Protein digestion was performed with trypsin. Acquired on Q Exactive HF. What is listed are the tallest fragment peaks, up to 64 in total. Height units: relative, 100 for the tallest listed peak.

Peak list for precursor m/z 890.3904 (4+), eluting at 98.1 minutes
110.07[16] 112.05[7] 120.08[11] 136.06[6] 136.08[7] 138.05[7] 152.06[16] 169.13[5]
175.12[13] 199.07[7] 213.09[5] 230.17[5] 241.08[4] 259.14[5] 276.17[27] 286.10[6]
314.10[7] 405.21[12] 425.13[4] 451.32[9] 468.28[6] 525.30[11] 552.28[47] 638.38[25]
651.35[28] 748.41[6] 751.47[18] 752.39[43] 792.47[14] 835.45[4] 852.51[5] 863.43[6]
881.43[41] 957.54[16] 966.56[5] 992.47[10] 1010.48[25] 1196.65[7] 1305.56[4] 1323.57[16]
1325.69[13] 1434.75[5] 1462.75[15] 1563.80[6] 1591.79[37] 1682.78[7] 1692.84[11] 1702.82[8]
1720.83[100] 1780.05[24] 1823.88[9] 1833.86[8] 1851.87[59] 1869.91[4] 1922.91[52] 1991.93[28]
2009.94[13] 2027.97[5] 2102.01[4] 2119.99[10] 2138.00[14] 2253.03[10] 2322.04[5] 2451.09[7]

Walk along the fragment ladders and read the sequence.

Precursor (4+) at m/z 890.3904: neutral mass 3557.532 Da.

y ladder as read from the C-terminus, with water plus a proton (19.018) as the base:
y1 175.12: +156.10 = R
y2 276.17: +101.05 = T
y3 405.21: +129.04 = E
y4 552.28: +147.07 = F
y5 651.35: +99.07 = V
y6 752.39: +101.04 = T
y7 881.43: +129.04 = E
y8 1010.48: +129.05 = E
From the last y ion to the whole peptide (MH+): 2548.06 = a gap of unknown composition

The b series goes from the N-terminus, and its starting value is a proton (1.007):
b1 468.28: +467.27 = Y with the terminal +304.21
b2 525.30: +57.02 = G
b3 638.38: +113.08 = L/I
b4 751.47: +113.09 = L/I
b5 852.51: +101.04 = T
b6 966.56: +114.05 = N
b8 1196.65: +230.09 = tentatively E + T, or M + V, order unknown
b9 1325.69: +129.04 = E
b10 1462.75: +137.06 = H
b11 1591.79: +129.04 = E
b12 1720.83: +129.04 = E
b13 1851.87: +131.04 = M
b14 1922.91: +71.04 = A
b15 2009.94: +87.03 = S
b16 2138.00: +128.06 = Q
b17 2253.03: +115.03 = D

From b 2253.03, y 1010.48 and the neutral mass: 296.04 = a gap of unknown composition

Result: (tmtpro)-YGLLTN<gap 230.09>EHEEMASQD<gap 296.04>EETVFETR, incomplete where a mass is shown. L = Leu or Ile.

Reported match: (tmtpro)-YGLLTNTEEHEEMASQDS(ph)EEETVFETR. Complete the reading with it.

230.09: TE, 230.090 by calculation
296.04: S(ph)E, 296.041 by calculation
Total: 3557.535 Da calculated, 3557.532 Da from the precursor.

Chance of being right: 0.95
Peak assignments:
- 1720.83: b12
- 1851.87: b13
- 1922.91: b14
- 552.28: y4
- 752.39: y6
- 881.43: y7
- 1591.79: b11
- 1991.93: b15-H2O
- 651.35: y5
- 276.17: y2
- 638.38: b3
- 1010.48: y8
- 751.47: b4
- 110.07: Imm-H
- 1323.57: y11-H3PO4
- 1462.75: b10
- 2138.00: b16
- 2009.94: b15
- 175.12: y1
- 1325.69: b9
- 405.21: y3
- 1692.84: a12
- 525.30: b2
- 120.08: Imm-F
- 2119.99: b16-H2O
- 992.47: y8-H2O
- 2253.03: b17
- 1823.88: a13
- 1702.82: b12-H2O
- 1833.86: b13-H2O
- 136.08: Imm-Y
- 1196.65: b8
- 2451.09: b19-H3PO4
- 1563.80: a11
- 863.43: y7-H2O
- 468.28: b1
- 852.51: b5
- 1434.75: a10
- 259.14: y2-NH3
- 966.56: b6
- 2322.04: b18-H3PO4